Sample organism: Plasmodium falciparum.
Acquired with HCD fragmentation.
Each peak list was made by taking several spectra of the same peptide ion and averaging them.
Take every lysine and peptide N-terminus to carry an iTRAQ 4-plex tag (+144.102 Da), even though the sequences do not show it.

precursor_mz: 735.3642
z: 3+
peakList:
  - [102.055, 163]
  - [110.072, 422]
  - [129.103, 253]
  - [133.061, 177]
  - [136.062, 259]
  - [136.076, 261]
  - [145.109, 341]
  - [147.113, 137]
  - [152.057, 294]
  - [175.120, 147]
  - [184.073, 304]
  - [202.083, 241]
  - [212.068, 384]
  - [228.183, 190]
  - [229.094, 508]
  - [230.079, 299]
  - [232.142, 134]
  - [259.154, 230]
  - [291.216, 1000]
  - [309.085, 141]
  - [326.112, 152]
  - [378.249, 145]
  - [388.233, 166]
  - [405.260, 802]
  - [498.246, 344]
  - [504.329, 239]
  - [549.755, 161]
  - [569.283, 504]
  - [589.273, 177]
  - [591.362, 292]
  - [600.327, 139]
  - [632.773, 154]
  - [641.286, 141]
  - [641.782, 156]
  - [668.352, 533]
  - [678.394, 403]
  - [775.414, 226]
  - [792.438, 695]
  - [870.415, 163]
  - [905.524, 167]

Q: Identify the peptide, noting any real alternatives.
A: THDAVSDNNNSINSSVNK
Probability: 0.99

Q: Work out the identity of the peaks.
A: {"imm H": 110.07, "intact tag": 145.11, "int(NS-H2O)": 184.07, "int(NS)": 202.08, "int(NN)": 229.09, "int(DN)": 230.08, "y(1)": 291.22, "y(2)-NH3": 388.23, "y(2)": 405.26, "b(3)": 498.25, "y(3)": 504.33, "b(9)²⁺": 549.76, "b(4)": 569.28, "y(4)": 591.36, "b(11)-H2O²⁺": 641.29, "b(11)-NH3²⁺": 641.78, "b(5)": 668.35, "y(5)": 678.39, "y(6)-NH3": 775.41, "y(6)": 792.44, "b(7)": 870.42, "y(7)": 905.52}

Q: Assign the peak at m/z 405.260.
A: At m/z 405.260 the ion is y(2), which denotes the last 2 residues (NK), charge 1+.

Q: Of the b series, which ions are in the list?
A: b3, b4, b5, b7 and b9.

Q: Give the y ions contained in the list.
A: y1, y2, y3, y4, y5, y6 and y7.